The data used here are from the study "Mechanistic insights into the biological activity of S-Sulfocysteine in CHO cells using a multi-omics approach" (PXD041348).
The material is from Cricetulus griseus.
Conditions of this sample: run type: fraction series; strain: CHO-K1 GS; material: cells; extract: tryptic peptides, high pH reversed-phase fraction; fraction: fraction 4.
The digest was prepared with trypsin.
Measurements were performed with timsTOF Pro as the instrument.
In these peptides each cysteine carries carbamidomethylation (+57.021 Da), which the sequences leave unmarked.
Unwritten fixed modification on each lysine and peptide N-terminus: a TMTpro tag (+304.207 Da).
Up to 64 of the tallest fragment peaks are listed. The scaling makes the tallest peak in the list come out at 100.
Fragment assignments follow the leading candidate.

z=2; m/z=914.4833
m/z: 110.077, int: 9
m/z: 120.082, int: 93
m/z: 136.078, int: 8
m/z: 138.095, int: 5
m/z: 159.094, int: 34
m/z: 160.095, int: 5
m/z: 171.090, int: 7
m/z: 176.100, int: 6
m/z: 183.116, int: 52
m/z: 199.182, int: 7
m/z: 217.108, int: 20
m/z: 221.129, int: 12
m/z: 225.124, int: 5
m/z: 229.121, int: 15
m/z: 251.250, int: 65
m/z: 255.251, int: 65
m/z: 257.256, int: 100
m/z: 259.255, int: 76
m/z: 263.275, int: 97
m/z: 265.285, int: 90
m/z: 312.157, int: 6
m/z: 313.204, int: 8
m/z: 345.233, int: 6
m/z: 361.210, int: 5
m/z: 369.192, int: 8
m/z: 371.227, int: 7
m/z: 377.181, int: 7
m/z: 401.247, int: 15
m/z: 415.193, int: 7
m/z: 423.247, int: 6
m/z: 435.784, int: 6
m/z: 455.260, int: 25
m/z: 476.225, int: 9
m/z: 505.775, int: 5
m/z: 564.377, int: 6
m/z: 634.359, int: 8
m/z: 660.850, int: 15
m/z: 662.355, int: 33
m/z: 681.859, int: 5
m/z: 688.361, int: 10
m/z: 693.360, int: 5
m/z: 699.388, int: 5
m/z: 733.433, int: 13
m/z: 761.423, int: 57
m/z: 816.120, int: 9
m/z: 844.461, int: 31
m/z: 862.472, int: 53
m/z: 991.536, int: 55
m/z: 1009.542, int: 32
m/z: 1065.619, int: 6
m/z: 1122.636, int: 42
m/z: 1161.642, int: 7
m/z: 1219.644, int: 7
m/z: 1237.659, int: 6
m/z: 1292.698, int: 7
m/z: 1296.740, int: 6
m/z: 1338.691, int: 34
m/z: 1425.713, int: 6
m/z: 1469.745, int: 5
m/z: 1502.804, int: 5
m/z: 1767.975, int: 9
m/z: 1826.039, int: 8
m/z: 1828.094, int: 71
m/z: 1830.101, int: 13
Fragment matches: 120.082 is imm(F), 159.094 is imm(W), 229.121 is y2-NH3, 634.359 is a3, 662.355 is b3, 733.433 is a4, 761.423 is b4, 844.461 is b5-H2O, 862.472 is b5, 991.536 is b6-H2O, 1009.542 is b6, 1122.636 is b7, 1219.644 is b8-H2O, 1237.659 is b8, 1338.691 is b9, 1469.745 is b10
Peptide call: GNWVTFLDTMLQV (0.99)
Modified residues: only the fixed ones
Formula: C78[13C]7H131N17[15N]2O23S
Intensity explained: 35%
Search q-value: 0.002
Measured neutral mass: 1826.952 Da
Residues the ladder does not order: G1-W3, L11-V13